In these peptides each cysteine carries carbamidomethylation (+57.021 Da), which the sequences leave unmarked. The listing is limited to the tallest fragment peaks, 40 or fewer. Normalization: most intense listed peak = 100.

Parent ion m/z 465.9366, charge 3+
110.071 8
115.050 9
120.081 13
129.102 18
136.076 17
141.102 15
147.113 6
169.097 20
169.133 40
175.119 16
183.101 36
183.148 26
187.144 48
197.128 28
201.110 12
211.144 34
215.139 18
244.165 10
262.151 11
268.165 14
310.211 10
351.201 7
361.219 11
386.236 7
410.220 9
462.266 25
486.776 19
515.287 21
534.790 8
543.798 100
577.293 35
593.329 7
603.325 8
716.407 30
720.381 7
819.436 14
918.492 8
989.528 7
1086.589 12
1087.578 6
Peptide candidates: {"LPVPAVK[+114.0429]DTVSR": "99%"}
Share of listed intensity explained: 60% | Bonds covered: 10 of 11 | Neutral mass: 1394.788 Da | Residues the ladder does not order: L1-P2
What each peak is:
543.798  y9^2
169.133  int. PV-CO
577.293  y5
211.144  b2
197.128  int. PV
183.148  a2
462.266  y4
169.097  int. PA
175.119  y1
141.102  int. PA-CO
819.436  y6
268.165  int. VPA
1086.589  y9
262.151  y2
361.219  y3
310.211  b3
410.220  y6^2
918.492  y7
534.790  y9-H2O^2
593.329  y10^2
989.528  y8

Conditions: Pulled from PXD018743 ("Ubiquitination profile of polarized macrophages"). The sample was sourced from Mus musculus. Experimental condition: material: macrophages; treatment: lipopolysaccharide; extract: K-ε-GG ubiquitin remnant peptide enrichment. The peptides result from digestion with trypsin. Setup: Q Exactive, HCD.